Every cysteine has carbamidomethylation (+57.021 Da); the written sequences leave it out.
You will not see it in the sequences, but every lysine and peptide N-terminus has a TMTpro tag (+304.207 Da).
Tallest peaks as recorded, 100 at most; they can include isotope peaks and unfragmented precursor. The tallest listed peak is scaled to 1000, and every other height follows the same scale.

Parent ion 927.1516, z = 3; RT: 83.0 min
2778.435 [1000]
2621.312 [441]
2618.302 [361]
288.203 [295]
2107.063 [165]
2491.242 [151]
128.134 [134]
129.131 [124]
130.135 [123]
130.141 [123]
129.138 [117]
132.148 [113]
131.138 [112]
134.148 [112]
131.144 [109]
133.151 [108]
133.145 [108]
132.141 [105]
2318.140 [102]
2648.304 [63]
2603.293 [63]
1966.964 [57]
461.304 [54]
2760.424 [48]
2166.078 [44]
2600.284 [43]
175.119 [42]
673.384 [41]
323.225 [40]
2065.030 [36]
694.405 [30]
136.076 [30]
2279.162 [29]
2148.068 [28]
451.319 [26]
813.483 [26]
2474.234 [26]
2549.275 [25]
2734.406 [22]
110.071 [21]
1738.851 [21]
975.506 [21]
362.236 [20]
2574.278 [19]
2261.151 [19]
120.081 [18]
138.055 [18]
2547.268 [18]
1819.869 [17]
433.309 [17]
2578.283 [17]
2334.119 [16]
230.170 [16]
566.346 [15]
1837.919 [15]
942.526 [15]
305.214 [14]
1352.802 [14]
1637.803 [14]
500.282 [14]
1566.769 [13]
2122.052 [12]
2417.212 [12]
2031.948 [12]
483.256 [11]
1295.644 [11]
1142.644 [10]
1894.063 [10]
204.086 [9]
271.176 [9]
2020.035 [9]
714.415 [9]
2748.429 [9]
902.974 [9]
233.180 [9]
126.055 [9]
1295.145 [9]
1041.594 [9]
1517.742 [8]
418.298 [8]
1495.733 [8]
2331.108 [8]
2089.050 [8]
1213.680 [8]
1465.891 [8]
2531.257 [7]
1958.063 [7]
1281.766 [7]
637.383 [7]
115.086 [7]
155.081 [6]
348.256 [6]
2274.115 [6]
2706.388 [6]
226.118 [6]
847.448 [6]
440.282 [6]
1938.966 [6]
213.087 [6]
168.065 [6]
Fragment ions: -
Best match: unassigned

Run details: The biological material was derived from Rattus norvegicus. Sample conditions: material: hippocampus; time: aged (70 weeks old at start); tmt mix: ethanol gavage and water gavage rats; fraction: 19. Proteins were proteolysed with trypsin. Spectrometer: Q Exactive HF.